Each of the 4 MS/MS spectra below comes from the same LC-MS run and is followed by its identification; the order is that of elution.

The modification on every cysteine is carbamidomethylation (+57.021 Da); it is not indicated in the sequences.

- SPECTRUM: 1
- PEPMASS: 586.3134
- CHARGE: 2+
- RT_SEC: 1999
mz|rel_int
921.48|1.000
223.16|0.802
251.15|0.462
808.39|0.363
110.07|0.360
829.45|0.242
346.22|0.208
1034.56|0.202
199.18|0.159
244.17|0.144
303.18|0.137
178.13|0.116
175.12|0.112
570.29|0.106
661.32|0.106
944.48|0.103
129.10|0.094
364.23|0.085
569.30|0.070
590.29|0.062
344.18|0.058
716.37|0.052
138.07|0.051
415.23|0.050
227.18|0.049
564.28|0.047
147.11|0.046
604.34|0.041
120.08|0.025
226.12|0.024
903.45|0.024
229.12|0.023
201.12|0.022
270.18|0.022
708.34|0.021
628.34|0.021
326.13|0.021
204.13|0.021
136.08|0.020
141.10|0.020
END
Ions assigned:
175.12	y1
303.18	y2
590.29	y5
661.32	y6
808.39	y7
921.48	y8
1034.56	y9
251.15	b2
364.23	b3
346.22	b3-18
223.16	a2
199.18	II-28 internal
227.18	II internal
110.07	imm. H
120.08	imm. F
Sequences that fit: {"HIIFATGEQR": "near certain, 99%"}

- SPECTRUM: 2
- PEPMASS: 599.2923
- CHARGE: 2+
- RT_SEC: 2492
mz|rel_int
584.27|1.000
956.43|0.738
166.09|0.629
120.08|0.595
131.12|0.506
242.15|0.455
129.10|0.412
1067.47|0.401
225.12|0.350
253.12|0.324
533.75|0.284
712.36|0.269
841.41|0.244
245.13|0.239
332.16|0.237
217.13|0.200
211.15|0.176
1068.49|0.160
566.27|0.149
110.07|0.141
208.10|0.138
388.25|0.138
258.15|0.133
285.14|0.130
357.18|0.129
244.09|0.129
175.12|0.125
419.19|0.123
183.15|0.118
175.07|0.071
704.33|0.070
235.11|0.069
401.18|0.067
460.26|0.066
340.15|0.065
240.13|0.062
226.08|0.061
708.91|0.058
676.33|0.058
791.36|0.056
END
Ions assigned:
166.09	y1
253.12	y2
340.15	y3
584.27	y5
712.36	y6
841.41	y7
956.43	y8
242.15	b2
357.18	b3
235.11	y2-18
566.27	y5-18
1067.47	y9-17
533.75	y9-18^2
225.12	b2-17
175.07	SS internal
217.13	PF-28 internal
240.13	EK-18 internal
244.09	QD internal
245.13	PF internal
258.15	EK internal
332.16	PFS internal
419.19	PFSS internal
120.08	imm. F
Sequences that fit: {"IQDEKPFSSF": "near certain, 99%"}

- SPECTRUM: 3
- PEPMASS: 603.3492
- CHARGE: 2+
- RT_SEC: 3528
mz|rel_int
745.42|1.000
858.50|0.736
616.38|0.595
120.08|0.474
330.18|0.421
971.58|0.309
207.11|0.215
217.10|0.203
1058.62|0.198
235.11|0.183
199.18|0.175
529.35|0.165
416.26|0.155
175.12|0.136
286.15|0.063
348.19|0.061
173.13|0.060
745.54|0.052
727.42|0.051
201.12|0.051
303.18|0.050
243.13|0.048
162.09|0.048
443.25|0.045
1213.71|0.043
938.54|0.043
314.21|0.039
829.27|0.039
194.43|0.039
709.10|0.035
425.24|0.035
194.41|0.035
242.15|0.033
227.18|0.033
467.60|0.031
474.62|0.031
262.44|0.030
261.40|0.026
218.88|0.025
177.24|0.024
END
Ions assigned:
175.12	y1
303.18	y2
416.26	y3
529.35	y4
616.38	y5
745.42	y6
858.50	y7
971.58	y8
1058.62	y9
235.11	b2
348.19	b3
286.15	y2-17
727.42	y6-18
217.10	b2-18
330.18	b3-18
207.11	a2
173.13	SL-28 internal
199.18	LL-28 internal
201.12	SL internal
227.18	LL internal
242.15	LQ internal
243.13	LE internal
314.21	SLL internal
120.08	imm. F
Sequences that fit: {"FSLLESILQR": "near certain, 99%"}

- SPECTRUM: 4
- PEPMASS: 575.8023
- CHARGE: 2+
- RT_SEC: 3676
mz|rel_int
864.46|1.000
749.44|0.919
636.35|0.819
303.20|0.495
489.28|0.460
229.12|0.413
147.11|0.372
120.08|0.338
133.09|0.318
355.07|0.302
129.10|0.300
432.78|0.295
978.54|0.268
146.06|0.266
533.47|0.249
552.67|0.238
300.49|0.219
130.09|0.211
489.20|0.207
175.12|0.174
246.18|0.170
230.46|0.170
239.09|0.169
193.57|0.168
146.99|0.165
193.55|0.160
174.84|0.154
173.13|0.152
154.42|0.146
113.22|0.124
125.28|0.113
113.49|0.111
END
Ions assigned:
147.11	y1
246.18	y2
303.20	y3
489.28	y4
636.35	y5
749.44	y6
864.46	y7
129.10	y1-18
130.09	y1-17
146.06	a1
229.12	LD internal
120.08	imm. F
Sequences that fit: {"[+42.0106]-MLDIFWGVK": "near certain, 99%"}

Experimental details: In terms of species, the sample is from Homo sapiens. The method of fragmentation was HCD.